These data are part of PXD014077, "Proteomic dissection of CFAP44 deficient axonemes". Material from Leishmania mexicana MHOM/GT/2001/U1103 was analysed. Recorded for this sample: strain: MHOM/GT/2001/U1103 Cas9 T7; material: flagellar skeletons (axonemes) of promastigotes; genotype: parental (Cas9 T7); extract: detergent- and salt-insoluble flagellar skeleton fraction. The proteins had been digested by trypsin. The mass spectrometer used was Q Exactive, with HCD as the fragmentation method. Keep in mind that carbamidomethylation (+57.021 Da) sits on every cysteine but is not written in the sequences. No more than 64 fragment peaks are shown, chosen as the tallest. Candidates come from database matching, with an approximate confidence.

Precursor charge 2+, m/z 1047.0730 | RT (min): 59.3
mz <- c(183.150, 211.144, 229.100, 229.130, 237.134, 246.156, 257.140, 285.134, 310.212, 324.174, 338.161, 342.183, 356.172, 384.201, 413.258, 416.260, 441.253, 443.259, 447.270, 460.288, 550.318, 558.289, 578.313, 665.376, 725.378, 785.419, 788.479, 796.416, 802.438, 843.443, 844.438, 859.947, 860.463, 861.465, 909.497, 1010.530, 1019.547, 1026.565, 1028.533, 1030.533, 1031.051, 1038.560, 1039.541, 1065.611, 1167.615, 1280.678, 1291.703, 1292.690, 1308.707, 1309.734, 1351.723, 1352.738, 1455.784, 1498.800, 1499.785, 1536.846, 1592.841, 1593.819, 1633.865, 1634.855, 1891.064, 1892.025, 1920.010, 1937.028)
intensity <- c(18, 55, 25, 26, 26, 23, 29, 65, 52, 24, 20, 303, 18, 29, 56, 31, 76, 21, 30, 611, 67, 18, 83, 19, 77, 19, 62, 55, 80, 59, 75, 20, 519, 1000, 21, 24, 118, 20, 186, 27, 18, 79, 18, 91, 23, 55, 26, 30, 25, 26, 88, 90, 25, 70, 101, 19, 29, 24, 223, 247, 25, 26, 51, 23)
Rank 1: MPLVHFALRPENIDTLAR - confident
Modifications: none | Theoretical neutral mass: 2092.1252 Da | Intensity explained: 55% | Backbone bonds with an ion: 11 of 17 | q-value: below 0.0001 | Protein match: EF-hand domain-containing protein (LMXM_11_0810, E9ANM5) | Position in protein: 307-324 | Protein's organism: Leishmania mexicana | Order not fixed by the main ion series: M1-P2, P10-E11, N12-D14, T15-L16, A17-R18
Fragment ions:
| m/z | ion |
|---|---|
| 183.15 | internal-PL-CO |
| 211.14 | internal-PL |
| 229.10 | b2 |
| 229.13 | y2-NH3 |
| 237.13 | internal-VH |
| 246.16 | y2 |
| 257.14 | internal-HF-CO |
| 285.13 | internal-HF |
| 310.21 | internal-PLV |
| 324.17 | b3-H2O |
| 342.18 | b3 |
| 356.17 | internal-HFA |
| 384.20 | internal-VHF |
| 413.26 | a4 |
| 441.25 | b4 |
| 443.26 | y4-NH3 |
| 447.27 | internal-PLVH |
| 460.29 | y4 |
| 550.32 | a5 |
| 558.29 | y5-NH3 |
| 578.31 | b5 |
| 665.38 | internal-PLVHFA |
| 725.38 | b6 |
| 785.42 | y7-NH3 |
| 796.42 | b7 |
| 802.44 | y7 |
| 909.50 | b8 |
| 1010.53 | y9-H2O |
| 1028.53 | y9 |
| 1038.56 | precursor-NH3++ |
| 1065.61 | b9 |
| 1167.62 | y10-NH3 |
| 1280.68 | y11-NH3 |
| 1291.70 | b11 |
| 1351.72 | y12-NH3 |
| 1498.80 | y13-NH3 |
| 1633.87 | b14 |
| 1634.86 | y14-H2O |